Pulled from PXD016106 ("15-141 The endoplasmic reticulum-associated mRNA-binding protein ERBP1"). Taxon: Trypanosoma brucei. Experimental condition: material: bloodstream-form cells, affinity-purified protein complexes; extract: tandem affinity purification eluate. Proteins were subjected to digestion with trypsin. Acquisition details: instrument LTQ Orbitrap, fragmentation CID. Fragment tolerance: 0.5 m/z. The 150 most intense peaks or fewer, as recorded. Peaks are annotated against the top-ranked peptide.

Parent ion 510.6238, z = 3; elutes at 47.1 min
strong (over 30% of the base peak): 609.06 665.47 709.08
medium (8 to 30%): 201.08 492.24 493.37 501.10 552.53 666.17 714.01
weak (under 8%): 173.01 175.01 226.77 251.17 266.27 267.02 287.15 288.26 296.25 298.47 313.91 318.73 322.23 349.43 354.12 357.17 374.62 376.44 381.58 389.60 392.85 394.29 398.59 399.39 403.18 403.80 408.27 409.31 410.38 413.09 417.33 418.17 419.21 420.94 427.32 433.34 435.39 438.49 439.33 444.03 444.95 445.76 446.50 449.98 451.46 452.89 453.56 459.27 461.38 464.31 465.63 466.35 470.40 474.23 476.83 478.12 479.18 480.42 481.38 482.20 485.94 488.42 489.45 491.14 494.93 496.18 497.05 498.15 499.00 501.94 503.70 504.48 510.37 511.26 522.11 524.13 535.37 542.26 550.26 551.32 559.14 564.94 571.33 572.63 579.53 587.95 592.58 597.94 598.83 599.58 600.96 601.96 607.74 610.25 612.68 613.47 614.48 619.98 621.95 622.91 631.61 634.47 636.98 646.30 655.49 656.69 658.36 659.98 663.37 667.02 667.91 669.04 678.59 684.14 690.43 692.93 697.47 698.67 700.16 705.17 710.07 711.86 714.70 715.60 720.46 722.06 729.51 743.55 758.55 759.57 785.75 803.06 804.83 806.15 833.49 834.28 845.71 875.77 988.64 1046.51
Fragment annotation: 494.93 -> y9++, 552.53 -> y10++ +D, 609.06 -> y11++ +I, 665.47 -> y12++ +L, 709.08 -> y13++ +S, 201.08 -> b2 +LS, 296.25 -> b3-H2O, 173.01 -> a2
Interpretation: LSLIDLAGSERLDK
Reliability: 99%
Modifications: none
Formula: C66H116N18O23
Error: +2.3 ppm
Matched intensity: 43%
Backbone bonds with an ion: 5 of 13
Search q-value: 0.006
Source protein: Kinesin-like protein (Tb10.61.1750, Q388B7)
Protein positions: 713-726
Organism: Trypanosoma brucei
Neutral mass: 1528.850 Da
Stretches of unproven order: L6-K14